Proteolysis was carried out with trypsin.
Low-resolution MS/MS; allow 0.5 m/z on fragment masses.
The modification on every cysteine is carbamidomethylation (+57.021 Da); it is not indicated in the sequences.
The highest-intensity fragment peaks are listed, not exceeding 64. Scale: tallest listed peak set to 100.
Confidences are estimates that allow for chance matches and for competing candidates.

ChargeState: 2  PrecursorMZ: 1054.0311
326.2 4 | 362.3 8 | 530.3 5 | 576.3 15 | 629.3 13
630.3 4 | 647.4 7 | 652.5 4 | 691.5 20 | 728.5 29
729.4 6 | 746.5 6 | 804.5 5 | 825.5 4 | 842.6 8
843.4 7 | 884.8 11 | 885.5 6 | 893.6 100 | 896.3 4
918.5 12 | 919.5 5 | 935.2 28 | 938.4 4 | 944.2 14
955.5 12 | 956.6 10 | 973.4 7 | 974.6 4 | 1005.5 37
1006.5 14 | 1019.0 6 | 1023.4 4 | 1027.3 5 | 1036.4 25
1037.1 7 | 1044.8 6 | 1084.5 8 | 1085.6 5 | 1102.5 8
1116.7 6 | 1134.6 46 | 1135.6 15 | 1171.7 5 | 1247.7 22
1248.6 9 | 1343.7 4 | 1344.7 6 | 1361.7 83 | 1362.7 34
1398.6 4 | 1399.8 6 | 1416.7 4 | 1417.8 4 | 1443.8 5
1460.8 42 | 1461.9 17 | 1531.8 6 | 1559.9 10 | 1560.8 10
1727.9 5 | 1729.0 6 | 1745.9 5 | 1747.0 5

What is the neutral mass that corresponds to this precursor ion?
2106.048 Da, i.e. (m/z − 1.00728) × 2.

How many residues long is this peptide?
Length: 19 residues.

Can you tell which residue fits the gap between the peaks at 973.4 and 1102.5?
Here the gap is 129.1, a match for glutamate (E) with its residue mass of 129.0.

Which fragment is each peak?
893.6: y16^2; 1361.7: y12; 1134.6: y10; 1460.8: y13; 1005.5: y9; 1362.7: y12 M+1; 728.5: b7-H2O; 935.2: y17-H2O^2; 1247.7: y11; 691.5: y6; 1461.9: y13 M+1; 1135.6: y10 M+1; 576.3: y5; 944.2: y17^2; 1006.5: y9 M+1; 629.3: b6-H2O; 955.5: b9-H2O; 918.5: y8; 1560.8: y14 M+1; 1559.9: y14; 1248.6: y11 M+1; 1084.5: b10-H2O; 1102.5: b10; 362.3: y3; 973.4: b9; 647.4: b6; 1531.8: b14; 1399.8: b13-NH3; 1729.0: b16-NH3; 1116.7: y10-H2O; 1344.7: y12-NH3; 729.4: b7-H2O M+1; 746.5: b7; 1745.9: b16; 1747.0: b16 M+1; 1443.8: y13-NH3; 1727.9: b16-H2O; 1171.7: b11-H2O; 919.5: y8 M+1; 804.5: y7; 530.3: b5-H2O; 974.6: b9 M+1; 1416.7: b13; 1417.8: b13 M+1; 1343.7: y12-H2O

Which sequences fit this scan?
YGTPEVVNLESNIDTLSQK
Confidence: almost certain
Close rivals: n/a

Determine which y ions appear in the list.
y3, y5, y6, y7, y8, y9, y10, y11, y12, y13, y14, y16 and y17.

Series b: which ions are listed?
b6, b7, b9, b10, b13, b14 and b16.